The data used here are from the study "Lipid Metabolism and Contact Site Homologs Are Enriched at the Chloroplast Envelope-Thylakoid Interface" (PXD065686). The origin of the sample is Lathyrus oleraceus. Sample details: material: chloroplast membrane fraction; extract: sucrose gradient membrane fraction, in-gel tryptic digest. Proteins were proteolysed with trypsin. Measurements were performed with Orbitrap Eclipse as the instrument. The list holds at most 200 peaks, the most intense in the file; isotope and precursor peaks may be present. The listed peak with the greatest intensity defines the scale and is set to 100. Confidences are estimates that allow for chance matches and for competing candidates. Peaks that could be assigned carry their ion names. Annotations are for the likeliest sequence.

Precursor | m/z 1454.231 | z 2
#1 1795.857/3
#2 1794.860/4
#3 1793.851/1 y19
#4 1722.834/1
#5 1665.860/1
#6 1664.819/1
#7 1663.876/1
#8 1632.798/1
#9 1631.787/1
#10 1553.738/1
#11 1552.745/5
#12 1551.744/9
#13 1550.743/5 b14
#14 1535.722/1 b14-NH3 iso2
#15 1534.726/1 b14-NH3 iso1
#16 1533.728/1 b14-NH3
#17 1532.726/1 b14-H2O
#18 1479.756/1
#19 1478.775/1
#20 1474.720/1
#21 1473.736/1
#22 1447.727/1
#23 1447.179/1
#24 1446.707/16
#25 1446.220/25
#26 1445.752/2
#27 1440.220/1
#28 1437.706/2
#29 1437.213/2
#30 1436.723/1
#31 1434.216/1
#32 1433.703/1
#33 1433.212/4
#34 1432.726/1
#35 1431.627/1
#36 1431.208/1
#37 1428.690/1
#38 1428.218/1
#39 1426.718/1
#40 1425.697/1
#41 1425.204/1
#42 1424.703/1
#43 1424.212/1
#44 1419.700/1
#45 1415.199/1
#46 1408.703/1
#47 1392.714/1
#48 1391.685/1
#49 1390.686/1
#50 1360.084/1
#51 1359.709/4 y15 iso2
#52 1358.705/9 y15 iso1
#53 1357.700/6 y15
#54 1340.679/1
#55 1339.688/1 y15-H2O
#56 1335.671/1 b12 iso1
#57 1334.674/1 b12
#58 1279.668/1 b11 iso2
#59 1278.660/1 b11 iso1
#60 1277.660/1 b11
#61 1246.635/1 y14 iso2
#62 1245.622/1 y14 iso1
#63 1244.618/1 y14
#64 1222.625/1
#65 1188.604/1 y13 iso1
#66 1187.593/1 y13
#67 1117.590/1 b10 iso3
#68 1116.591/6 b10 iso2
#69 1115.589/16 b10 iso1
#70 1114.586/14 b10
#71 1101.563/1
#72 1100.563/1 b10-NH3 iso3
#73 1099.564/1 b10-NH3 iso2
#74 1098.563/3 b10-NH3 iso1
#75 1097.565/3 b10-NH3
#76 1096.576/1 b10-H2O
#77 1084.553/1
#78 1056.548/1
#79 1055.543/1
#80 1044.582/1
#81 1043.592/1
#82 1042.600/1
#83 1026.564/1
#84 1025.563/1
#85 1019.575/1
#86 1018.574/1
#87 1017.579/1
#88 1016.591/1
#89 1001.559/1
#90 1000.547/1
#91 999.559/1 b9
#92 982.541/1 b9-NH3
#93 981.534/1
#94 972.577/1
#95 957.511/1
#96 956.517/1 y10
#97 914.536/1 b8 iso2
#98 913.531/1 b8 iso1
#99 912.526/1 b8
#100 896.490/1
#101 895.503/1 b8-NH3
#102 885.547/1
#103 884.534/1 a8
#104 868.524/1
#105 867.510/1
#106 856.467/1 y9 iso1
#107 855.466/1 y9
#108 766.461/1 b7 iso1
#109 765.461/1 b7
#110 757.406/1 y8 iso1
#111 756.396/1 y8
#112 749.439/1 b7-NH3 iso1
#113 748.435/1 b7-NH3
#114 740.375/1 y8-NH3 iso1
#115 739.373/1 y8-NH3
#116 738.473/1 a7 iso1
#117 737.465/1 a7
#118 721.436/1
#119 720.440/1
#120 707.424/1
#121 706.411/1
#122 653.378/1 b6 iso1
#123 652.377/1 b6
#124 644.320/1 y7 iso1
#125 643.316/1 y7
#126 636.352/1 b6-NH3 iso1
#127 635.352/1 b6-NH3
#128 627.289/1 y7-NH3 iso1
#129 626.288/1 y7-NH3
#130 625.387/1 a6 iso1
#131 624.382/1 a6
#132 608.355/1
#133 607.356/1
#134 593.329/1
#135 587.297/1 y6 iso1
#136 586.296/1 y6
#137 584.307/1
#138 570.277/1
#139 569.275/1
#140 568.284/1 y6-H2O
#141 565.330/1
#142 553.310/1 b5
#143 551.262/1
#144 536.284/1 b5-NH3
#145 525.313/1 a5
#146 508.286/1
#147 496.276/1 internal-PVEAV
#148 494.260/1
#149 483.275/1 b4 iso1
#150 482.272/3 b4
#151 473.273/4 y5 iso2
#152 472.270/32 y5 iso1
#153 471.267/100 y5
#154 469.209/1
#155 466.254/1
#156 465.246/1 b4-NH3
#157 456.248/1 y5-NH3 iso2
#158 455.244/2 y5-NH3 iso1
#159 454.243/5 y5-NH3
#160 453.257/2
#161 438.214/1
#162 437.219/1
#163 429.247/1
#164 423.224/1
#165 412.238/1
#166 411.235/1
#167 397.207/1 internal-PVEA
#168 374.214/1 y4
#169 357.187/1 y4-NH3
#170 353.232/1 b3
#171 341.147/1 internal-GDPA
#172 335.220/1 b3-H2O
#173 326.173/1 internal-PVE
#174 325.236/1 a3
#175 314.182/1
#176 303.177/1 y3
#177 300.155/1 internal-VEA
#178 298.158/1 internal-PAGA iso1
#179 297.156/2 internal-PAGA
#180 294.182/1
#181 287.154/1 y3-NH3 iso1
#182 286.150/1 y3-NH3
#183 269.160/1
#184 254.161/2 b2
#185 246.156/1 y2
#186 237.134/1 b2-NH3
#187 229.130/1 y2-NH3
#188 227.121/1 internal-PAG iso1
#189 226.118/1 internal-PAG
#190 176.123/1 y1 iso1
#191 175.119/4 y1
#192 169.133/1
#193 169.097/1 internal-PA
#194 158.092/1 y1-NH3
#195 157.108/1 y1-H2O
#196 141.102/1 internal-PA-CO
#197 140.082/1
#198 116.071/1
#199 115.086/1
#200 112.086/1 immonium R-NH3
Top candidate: RPVEAVIFSDYGTDLGSGSTVLGDPAGAR, probability 0.90
Formula: C126H199N35O44
Backbone bonds with an ion: 24 of 28
Protein's organism: Pisum sativum
Order taken from the database: R1-P2, T13-D14, S17-S19